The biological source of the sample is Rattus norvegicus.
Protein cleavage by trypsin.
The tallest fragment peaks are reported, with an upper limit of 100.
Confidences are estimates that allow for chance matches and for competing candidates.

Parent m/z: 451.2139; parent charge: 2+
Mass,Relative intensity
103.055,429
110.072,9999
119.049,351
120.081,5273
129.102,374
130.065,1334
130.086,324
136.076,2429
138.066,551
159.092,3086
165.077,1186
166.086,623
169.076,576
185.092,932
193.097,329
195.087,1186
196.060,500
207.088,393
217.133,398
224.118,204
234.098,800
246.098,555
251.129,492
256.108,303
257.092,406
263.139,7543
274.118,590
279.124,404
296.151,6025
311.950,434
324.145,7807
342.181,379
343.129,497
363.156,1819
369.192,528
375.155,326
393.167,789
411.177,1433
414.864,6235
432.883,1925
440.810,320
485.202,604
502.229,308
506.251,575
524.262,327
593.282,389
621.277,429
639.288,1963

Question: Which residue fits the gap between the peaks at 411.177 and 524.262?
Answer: The separation is 113.085, consistent with leucine or isoleucine (L/I) at residue mass 113.084.

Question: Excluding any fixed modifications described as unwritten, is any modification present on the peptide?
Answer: No.

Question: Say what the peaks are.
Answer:
166.09,y1 +F
263.14,y2 +P
324.15,b2 +HW
411.18,b3 +S
524.26,b4 +L
639.29,b5 +D
393.17,b3-H2O
506.25,b4-H2O
621.28,b5-H2O
296.15,a2
256.11,internal-WS-H2O
274.12,internal-WS
502.23,internal-WSLD
110.07,imm. H
120.08,imm. F
159.09,imm. W

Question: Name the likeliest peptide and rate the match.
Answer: HWSLDPF
Posterior probability: 95%

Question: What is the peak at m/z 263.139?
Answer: Peak m/z 263.139 -> y2: the last 2 residues (PF), charge 1+.

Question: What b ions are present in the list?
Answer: b2, b3, b4 and b5.

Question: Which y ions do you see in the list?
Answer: y1 and y2.